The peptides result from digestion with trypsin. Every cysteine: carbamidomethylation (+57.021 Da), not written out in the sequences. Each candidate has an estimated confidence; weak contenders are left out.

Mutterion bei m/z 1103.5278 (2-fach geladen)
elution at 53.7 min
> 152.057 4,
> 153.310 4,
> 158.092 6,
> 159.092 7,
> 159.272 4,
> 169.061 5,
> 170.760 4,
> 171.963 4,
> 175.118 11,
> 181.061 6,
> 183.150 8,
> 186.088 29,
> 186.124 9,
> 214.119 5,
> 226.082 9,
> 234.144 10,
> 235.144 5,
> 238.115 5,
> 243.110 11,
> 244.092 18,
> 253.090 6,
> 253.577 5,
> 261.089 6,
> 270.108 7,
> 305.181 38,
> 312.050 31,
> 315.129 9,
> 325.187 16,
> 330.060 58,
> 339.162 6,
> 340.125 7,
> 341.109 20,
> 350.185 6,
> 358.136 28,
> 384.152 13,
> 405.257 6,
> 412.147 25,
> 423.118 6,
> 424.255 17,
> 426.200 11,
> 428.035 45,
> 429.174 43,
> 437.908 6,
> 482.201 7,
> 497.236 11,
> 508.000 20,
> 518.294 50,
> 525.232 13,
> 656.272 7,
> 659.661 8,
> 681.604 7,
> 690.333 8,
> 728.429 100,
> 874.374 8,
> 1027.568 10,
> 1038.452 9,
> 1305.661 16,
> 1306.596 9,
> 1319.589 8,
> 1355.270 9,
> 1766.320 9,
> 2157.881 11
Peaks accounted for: 234.14 y2+ +SK, 305.18 y3+ +A, 518.29 y5+ +NV, 728.43 y7+ +PI, 1027.57 y10+ +GNQ, 1305.66 y12+ +YD, 186.09 b2+ +NA, 243.11 b3+ +G, 358.14 b4+ +D, 429.17 b5+ +A, 169.06 b2-NH3+, 226.08 b3-NH3+, 340.13 b4-H2O+, 341.11 b4-NH3+, 412.15 b5-NH3+, 525.23 b6-NH3+, 656.27 b7-NH3+, 158.09 a2+, 186.12 int. NV-CO, 214.12 int. NV, 244.09 int. AGD, 261.09 int. ME, 315.13 int. AGDA, 325.19 int. PIN, 424.26 int. PINV
Top candidate: NAGDAIMEVYDGNQPINVASK
Certainty: confident, 99%
Intensity explained: 56%
Bond coverage: 10 of 20
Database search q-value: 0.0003
Stretches of unproven order: N1-A2, I6-V9, Y10-D11, G12-Q14, P15-I16, N17-V18, S20-K21